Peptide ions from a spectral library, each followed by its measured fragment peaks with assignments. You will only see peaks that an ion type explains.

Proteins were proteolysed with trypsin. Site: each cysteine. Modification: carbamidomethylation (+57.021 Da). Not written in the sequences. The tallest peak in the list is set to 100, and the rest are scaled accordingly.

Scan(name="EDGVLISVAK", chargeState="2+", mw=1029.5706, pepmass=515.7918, peak_list=[(200.141,16,"y2-H2O"),(201.127,14,"y2-NH3"),(217.084,12,"a2"),(218.151,82,"y2"),(227.069,100,"b2-H2O"),(245.080,17,"b2"),(258.146,17,"internal SVA"),(270.181,10,"internal GVL"),(272.125,12,"internal DGV"),(284.093,15,"b3-H2O"),(300.194,6,"y3-NH3"),(302.099,14,"b3"),(314.208,25,"internal LIS"),(317.223,25,"y3"),(371.229,12,"internal ISVA"),(383.148,13,"b4-H2O"),(385.212,5,"internal DGVL"),(404.249,81,"y4"),(630.418,82,"y6"),(786.505,6,"y8")])
Conf.: almost certain, 99%

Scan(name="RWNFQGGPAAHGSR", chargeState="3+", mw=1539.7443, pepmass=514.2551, peak_list=[(110.074,26,"immonium H"),(280.142,21,"internal AAH"),(319.172,73,"y3"),(429.230,14,"a3"),(440.206,19,"b3-NH3"),(456.226,100,"y4"),(457.237,74,"b3"),(527.274,43,"y5"),(576.302,39,"a4"),(598.304,44,"y6"),(604.290,56,"b4"),(695.357,61,"y7"),(752.375,19,"y8"),(772.356,26,"b6-NH3"),(789.383,21,"b6"),(818.408,30,"a7"),(846.388,64,"b7"),(920.450,9,"y10-NH3")])
Conf.: almost certain, 99%